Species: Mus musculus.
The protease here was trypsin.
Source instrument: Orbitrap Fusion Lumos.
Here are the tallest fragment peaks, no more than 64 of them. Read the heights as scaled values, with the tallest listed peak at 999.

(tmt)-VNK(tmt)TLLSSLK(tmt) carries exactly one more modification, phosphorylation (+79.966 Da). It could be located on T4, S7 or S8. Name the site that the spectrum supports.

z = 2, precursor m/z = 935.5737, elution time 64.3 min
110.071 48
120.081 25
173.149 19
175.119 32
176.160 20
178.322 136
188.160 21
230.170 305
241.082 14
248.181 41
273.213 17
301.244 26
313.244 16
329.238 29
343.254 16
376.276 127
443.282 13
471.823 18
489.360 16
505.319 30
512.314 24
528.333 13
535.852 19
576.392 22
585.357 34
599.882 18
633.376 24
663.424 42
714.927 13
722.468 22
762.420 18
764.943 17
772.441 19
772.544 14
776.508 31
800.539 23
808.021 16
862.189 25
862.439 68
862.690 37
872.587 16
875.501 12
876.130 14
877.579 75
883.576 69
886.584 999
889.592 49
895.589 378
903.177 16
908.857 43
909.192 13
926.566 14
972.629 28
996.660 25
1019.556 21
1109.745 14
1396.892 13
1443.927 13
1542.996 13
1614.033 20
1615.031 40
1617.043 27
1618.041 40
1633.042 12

The modification is on T4: (tmt)-VNK(tmt)T(ph)LLSSLK(tmt). T4 fits y4 at 663.424, y5 at 776.508 and y6 at 889.592; the alternative, S7, fails to. The evidence from y4 at 663.424, y5 at 776.508 and y6 at 889.592 fits T4 and not S8.

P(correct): 99%
Marked peaks: 230.170 is whole tag, 301.244 is a1, 329.238 is b1, 376.276 is y1, 443.282 is b2, 489.360 is y2, 576.392 is y3, 663.424 is y4, 722.468 is y9-H3PO4++, 772.544 is a3, 776.508 is y5, 800.539 is b3, 883.576 is b4-H3PO4, 886.584 is precursor-H3PO4++, 889.592 is y6, 926.566 is precursor-H2O++, 972.629 is y7-H3PO4, 996.660 is b5-H3PO4, 1109.745 is b6-H3PO4, 1396.892 is b9-H3PO4, 1443.927 is y9-H3PO4